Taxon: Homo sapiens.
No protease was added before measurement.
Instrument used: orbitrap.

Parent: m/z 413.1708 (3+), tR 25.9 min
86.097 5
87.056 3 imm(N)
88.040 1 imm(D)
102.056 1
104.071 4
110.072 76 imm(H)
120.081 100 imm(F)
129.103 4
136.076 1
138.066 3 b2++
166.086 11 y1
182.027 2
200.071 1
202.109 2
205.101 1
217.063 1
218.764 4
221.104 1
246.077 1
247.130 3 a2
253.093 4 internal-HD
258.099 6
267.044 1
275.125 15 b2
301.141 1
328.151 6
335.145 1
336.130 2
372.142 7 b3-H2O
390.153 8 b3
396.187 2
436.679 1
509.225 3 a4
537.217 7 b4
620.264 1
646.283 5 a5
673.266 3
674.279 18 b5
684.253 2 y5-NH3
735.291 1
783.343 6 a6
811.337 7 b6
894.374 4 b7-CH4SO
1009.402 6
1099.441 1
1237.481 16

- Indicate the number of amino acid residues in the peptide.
  The peptide is 9 residues long.

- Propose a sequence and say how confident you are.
  HHDFHHM(+15.99)NF, 0.99

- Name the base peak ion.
  m/z 120.081 is imm(F): the immonium ion of phenylalanine.

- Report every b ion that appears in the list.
  b2, b3, b4, b5 and b6.

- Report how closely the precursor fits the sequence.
  Computed m/z 413.1700, giving +1.8 ppm error.